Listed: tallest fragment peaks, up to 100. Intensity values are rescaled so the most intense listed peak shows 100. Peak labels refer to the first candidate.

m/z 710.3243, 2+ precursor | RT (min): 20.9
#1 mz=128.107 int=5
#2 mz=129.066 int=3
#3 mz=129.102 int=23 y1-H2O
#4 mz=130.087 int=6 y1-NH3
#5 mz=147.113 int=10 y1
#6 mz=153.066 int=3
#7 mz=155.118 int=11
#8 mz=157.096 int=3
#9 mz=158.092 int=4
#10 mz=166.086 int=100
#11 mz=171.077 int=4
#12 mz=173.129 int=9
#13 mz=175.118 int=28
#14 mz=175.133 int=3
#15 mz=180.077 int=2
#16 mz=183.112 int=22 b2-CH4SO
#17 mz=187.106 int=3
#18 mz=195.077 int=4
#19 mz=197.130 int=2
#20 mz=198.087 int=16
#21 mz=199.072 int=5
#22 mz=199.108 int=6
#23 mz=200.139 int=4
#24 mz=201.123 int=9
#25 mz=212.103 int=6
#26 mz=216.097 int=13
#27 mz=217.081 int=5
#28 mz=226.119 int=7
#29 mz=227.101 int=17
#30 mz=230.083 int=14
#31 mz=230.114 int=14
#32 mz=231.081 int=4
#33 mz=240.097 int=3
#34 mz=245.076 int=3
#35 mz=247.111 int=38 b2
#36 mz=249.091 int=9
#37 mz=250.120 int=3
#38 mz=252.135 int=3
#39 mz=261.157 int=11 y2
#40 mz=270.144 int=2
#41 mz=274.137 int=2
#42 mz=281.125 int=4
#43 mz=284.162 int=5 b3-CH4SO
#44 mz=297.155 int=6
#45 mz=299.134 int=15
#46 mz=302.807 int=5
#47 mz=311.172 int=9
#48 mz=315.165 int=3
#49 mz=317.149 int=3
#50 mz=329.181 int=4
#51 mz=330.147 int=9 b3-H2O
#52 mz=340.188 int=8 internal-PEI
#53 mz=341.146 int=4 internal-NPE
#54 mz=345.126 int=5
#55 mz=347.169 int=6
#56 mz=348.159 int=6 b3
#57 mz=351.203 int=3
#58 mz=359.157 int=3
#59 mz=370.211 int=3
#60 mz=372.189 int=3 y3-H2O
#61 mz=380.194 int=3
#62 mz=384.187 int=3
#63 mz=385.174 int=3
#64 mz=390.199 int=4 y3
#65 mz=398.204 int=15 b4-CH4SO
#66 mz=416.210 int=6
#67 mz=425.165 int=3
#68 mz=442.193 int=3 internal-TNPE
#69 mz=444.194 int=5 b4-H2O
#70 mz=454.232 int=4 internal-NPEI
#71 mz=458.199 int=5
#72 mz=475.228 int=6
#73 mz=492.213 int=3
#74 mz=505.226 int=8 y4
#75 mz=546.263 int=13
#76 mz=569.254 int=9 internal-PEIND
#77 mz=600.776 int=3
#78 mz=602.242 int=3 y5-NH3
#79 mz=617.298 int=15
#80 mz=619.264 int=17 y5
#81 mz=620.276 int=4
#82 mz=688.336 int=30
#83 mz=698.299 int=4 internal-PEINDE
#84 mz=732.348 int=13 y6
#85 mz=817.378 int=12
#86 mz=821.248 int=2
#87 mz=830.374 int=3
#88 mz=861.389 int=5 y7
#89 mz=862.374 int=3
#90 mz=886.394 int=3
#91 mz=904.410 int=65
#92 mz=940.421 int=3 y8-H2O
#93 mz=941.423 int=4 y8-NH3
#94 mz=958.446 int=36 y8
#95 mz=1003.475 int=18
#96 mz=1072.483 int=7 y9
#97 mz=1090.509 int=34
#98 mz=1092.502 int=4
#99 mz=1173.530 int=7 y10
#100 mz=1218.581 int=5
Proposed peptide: VM(ox)TNPEINDENK (prob. 99%)
PTMs: oxidation on M2
Molecular formula: C57H94N16O24S
Precursor mass error: -0.5 ppm
Matched intensity: 31%
Organism: Proteus mirabilis
Observed mass: 1418.634 Da
Likely interfering peptide: VTQSVSEAAAQGDR [z=2] - 175.118 y1, 201.123 b2, 329.181 b3, 347.169 y3, 416.210 b4, 475.228 y4, 546.263 y5, 617.298 y6, 688.336 y7, 817.378 y8, 904.410 y9, 1003.475 y10, 1090.509 y11

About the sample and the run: Species listed for the study: Candida albicans and Proteus mirabilis HI4320. Protein digestion was performed with trypsin. Recorded on Q Exactive HF.